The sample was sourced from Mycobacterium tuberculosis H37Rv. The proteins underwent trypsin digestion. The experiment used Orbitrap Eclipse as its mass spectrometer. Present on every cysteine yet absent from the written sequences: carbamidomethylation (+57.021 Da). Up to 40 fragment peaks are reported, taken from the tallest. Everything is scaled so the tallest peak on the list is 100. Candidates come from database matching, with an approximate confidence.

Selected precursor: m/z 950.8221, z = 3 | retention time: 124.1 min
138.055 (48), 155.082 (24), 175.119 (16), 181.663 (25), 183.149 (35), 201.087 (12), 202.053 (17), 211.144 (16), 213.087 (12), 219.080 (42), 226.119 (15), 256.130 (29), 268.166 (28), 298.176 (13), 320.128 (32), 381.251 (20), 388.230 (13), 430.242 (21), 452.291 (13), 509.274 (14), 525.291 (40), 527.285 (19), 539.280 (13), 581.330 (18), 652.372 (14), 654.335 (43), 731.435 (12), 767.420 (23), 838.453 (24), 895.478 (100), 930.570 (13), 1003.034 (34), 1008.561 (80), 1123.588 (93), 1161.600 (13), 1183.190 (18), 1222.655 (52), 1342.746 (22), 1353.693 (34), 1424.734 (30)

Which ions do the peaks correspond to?
b2-CH4SO (155.082), y1 (175.119), internal PI-CO (183.149), internal AE (201.087), internal PI (211.144), b2 (219.080), b3-CH4SO (256.130), internal PGL (268.166), internal PIS (298.176), b3 (320.128), internal PGLL (381.251), y3 (388.230), internal PGLLA (452.291), y4 (525.291), internal PISQT (527.285), internal PGLLAE (581.330), y5 (654.335), y6 (767.420), y7 (838.453), y8 (895.478), y19++ (1003.034), y9 (1008.561), y10 (1123.588), y11 (1222.655), y12 (1353.693), y13 (1424.734)

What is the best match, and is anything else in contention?
* AM[+15.9949]TPISQTPGLLAEAMVDLGAIEHNVR, probability 0.99

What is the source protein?
Alanine racemase (alr, A0A045I818), residues 24 to 50; it is shared, with other genes numbering 1.

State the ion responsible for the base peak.
m/z 895.478 is due to y8, that is, the last 8 residues (GAIEHNVR), charge 1+.

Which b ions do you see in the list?
b2 and b3.